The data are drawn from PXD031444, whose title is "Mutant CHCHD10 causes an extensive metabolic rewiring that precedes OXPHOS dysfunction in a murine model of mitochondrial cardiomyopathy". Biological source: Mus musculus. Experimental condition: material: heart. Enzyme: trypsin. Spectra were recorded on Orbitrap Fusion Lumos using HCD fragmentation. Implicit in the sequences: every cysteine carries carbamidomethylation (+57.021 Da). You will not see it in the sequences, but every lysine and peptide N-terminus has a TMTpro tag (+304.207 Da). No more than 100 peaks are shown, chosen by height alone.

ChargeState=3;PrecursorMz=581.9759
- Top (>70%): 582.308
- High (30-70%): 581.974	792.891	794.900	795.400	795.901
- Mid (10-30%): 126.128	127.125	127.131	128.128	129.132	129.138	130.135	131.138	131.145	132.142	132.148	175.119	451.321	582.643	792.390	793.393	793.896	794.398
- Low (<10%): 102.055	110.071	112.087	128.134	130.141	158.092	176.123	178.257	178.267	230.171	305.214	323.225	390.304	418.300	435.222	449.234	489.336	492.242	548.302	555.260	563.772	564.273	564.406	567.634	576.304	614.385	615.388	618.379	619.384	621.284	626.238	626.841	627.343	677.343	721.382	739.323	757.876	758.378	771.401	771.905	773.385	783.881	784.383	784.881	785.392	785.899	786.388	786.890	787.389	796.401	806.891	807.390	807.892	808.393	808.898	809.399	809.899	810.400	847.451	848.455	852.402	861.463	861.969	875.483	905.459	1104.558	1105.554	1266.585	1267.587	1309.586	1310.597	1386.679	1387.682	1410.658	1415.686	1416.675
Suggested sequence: LAEQELIETSER with a sodium ion in place of a proton (+21.982 Da) (unlocalised), probability 0.90
Precursor neutral mass: 1742.906 Da
Marked peaks: {"102.055": "E immonium", "112.087": "R-NH3 immonium", "126.128": "reporter ion", "127.125": "reporter ion", "127.131": "reporter ion", "128.128": "reporter ion", "128.134": "reporter ion", "129.132": "reporter ion", "129.138": "reporter ion", "130.135": "reporter ion", "130.141": "reporter ion", "131.138": "reporter ion", "131.145": "reporter ion", "132.142": "reporter ion", "132.148": "reporter ion", "158.092": "y1-NH3", "175.119": "y1", "176.123": "y1 13C", "305.214": "intact tag", "390.304": "a1", "418.300": "b1", "489.336": "b2", "492.242": "y4", "555.260": "y9-NH3^2", "563.772": "y9^2", "564.273": "y9^2 13C", "576.304": "p-NH3^3", "581.974": "p^3", "582.308": "p^3 13C", "582.643": "p^3 13C2", "618.379": "b3", "619.384": "b3 13C", "621.284": "y5", "847.451": "y7", "848.455": "y7 13C", "1309.586": "y11-NH3", "1310.597": "y11-NH3 13C"}